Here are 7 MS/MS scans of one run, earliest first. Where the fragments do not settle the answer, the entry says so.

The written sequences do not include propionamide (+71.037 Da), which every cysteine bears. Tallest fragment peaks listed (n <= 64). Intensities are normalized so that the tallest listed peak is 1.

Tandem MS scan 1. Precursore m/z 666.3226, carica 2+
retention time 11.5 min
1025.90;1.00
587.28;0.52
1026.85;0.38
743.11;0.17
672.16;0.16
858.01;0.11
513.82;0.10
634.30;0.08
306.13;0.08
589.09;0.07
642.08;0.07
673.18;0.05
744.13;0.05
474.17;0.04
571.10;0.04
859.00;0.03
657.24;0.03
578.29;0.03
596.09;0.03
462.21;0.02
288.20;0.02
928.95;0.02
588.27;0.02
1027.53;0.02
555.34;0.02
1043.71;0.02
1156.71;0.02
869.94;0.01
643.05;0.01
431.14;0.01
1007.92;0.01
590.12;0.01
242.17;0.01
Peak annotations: {"b3": 306.13, "y3": 462.21, "b5": 474.17, "y9^2+": 513.82, "b6-18": 571.10, "y10-18^2+": 578.29, "y10^2+": 587.28, "b6": 589.09, "b6 isotope": 590.12, "b7-18": 642.08, "b7-18 isotope": 643.05, "precursor-18^2+": 657.24, "y5": 672.16, "y5 isotope": 673.18, "y6": 743.11, "y6 isotope": 744.13}
Best candidate: SAM(ox)PADAPLCLR - almost certain
Elemental formula: C55H94N16O18S2
Matched intensity: 45%
Cleavages seen: 6 of 11
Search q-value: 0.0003
Protein: Fibromodulin (FMOD, Q06828)
Location: 358-369

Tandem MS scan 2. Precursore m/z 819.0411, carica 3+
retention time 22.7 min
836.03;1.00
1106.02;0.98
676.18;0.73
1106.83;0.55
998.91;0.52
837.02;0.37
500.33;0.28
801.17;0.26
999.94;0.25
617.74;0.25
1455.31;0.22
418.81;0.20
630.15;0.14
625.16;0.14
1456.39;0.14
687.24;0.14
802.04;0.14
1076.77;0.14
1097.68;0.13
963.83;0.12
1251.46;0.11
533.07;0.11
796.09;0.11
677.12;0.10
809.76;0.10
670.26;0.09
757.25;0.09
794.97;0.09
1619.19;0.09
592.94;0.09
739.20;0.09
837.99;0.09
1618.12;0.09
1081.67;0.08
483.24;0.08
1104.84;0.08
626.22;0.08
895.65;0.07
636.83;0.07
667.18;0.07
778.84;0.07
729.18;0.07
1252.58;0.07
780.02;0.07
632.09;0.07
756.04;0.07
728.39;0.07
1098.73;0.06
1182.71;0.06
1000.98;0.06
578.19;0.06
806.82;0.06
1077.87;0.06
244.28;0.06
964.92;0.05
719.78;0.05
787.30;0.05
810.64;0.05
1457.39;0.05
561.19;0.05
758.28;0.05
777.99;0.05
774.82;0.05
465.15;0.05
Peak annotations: {"y8^2+": 418.81, "y9^2+": 500.33, "y6": 625.16, "y6 isotope": 626.22, "y11^2+": 636.83, "b11-18^2+": 670.26, "y12^2+": 687.24, "b12-18^2+": 719.78, "y7": 739.20, "b6-17": 777.99, "b6": 794.97, "b13-18^2+": 801.17, "y8": 836.03, "y8 isotope": 837.02, "y16^2+": 895.65, "y19^2+": 1104.84, "b19^2+": 1106.02}
Best candidate: VFCNMETGETCVYPNPANVPK - almost certain
Elemental formula: C106H163N27O34S3
Matched intensity: 41%
Cleavages seen: 10 of 20
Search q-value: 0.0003
Protein: Collagen alpha-1(II) chain (COL2A1, P02458)
Location: 1313-1333

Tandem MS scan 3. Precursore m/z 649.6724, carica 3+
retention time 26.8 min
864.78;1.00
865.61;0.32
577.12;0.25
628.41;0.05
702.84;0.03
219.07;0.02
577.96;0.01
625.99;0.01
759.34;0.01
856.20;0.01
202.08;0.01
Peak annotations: {"b2": 219.07, "y14^3+": 577.12, "y11^2+": 702.84, "y14^2+": 864.78}
Best candidate: AM(ox)PNLVSLHLQHCQIR - about even

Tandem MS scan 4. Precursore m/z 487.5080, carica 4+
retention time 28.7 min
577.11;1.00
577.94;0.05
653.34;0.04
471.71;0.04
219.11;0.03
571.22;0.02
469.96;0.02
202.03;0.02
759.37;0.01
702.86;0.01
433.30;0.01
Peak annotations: {"b2": 219.11, "y14^3+": 577.11, "y10^2+": 653.34}
Best candidate: AM(ox)PNLVSLHLQHCQIR - highly likely
Elemental formula: C83H139N27O23S2
Matched intensity: 85%
Cleavages seen: 2 of 15
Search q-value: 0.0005
Protein: Chondroadherin (CHAD, O15335)
Location: 73-88

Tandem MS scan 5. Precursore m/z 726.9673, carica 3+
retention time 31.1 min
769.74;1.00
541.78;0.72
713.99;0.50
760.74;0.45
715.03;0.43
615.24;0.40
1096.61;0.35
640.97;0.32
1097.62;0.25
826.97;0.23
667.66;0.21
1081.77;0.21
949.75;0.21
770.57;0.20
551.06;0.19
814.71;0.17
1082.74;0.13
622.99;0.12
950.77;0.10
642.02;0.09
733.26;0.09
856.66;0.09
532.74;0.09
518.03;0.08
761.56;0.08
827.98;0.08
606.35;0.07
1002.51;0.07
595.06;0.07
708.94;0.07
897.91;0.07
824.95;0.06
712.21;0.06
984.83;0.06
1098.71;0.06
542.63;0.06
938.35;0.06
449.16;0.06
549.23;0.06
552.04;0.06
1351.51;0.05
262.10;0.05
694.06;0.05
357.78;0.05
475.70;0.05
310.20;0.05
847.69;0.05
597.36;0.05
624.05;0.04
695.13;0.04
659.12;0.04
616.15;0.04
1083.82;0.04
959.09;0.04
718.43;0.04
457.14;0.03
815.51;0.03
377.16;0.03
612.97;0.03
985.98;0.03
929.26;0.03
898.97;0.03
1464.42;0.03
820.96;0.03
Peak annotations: {"y2": 262.10, "y3": 377.16, "y9-18^2+": 532.74, "y9^2+": 541.78, "b8^2+": 549.23, "y4": 551.06, "y4 isotope": 552.04, "y10^2+": 615.24, "b4-18": 622.99, "b4-18 isotope": 624.05, "b4 or b10^2+": 640.97, "b11-18^2+": 667.66, "y12-18^2+": 712.21, "y5": 713.99, "b12^2+": 733.26, "y13-18^2+": 760.74, "y13^2+": 769.74, "b13^2+": 814.71, "y6": 826.97, "y6 isotope": 827.98, "y14^2+": 856.66, "y15^2+": 938.35}
Best candidate: ECYCPPDFPSALYCDSR - almost certain
Elemental formula: C94H135N23O31S3
Matched intensity: 58%
Cleavages seen: 10 of 16
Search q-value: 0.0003
Protein: Prolargin (PRELP, P51888)
Location: 76-92

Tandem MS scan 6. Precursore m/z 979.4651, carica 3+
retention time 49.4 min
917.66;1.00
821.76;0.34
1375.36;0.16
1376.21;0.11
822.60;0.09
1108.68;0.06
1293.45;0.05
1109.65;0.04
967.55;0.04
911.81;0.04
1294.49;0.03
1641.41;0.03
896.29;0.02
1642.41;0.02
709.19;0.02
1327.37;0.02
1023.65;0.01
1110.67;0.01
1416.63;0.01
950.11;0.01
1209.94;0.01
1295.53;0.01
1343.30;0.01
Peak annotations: {"y13^2+": 821.76, "y23-18^3+": 911.81, "y23^3+": 917.66, "b10": 1108.68, "b10 isotope": 1109.65}
Best candidate: GQPSM(ox)CQAFAADPKPYWNQALQELR - highly likely
Elemental formula: C129H194N36O39S2
Matched intensity: 69%
Cleavages seen: 3 of 24
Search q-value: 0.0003
Protein: Fibroblast growth factor-binding protein 2 (FGFBP2, Q9BYJ0)
Location: 76-100

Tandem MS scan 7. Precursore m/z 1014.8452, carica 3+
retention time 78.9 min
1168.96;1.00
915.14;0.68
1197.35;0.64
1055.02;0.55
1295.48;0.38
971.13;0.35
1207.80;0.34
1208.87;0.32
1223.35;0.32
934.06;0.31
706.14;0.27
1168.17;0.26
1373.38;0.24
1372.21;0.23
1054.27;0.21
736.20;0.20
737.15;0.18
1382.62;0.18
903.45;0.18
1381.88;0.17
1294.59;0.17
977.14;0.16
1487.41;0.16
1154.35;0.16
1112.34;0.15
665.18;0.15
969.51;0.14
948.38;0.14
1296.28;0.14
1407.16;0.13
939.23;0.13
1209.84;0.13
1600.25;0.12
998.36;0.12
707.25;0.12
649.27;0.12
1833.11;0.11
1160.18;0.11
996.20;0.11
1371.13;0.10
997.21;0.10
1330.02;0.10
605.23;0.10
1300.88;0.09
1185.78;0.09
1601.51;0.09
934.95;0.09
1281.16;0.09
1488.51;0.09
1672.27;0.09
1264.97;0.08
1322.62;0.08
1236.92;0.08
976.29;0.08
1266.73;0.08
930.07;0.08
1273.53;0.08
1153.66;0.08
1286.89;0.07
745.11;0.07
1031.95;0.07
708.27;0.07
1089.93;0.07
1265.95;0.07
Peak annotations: {"y5": 649.27, "b6": 665.18, "y6": 706.14, "y6 isotope": 707.25, "b7": 736.20, "b17^2+": 903.45, "y8": 934.06, "y8 isotope": 934.95, "b18^2+": 977.14, "b20^2+": 1055.02, "b21^2+": 1112.34, "b22-18^2+": 1160.18, "b22^2+": 1168.96, "b23^2+": 1197.35, "b24-18^2+ or y23-18^2+": 1236.92, "a13 or y24-18^2+": 1294.59, "b25^2+": 1295.48, "b13": 1322.62, "b26^2+": 1382.62}
Best candidate: LPIIDIAPM(ox)DIGGPEQEFGVDIGPVCFL - highly likely
Elemental formula: C139H216N30O42S2
Matched intensity: 42%
Cleavages seen: 11 of 27
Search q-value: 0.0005
Protein: Collagen alpha-1(II) chain (COL2A1, P02458)
Location: 1460-1487

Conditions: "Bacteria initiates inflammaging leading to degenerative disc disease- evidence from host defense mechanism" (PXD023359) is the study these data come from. organism=Homo sapiens. The study asks whether bacteria trigger innate immune stimulation and inflammaging that lead to degenerative disc disease. It compares the proteomes of nucleus pulposus tissue from normal discs of brain-dead organ donors with herniated discs from microdiscectomy and degenerated discs from spinal fusion. Pulverised disc tissue was extracted with RIPA then 2% SDS buffer, precipitated, separated by SDS-PAGE and cut into gel bands, digested in-gel with trypsin, cleaned on C18, and analysed by LC-MS/MS on an LTQ Orbitrap Velos. The sample: clinical group: normal disc. Cleavage enzyme: trypsin. Instrument used: LTQ Orbitrap Velos. Fragmentation used: CID. Fragments were measured at unit resolution, so match them within 0.5 m/z.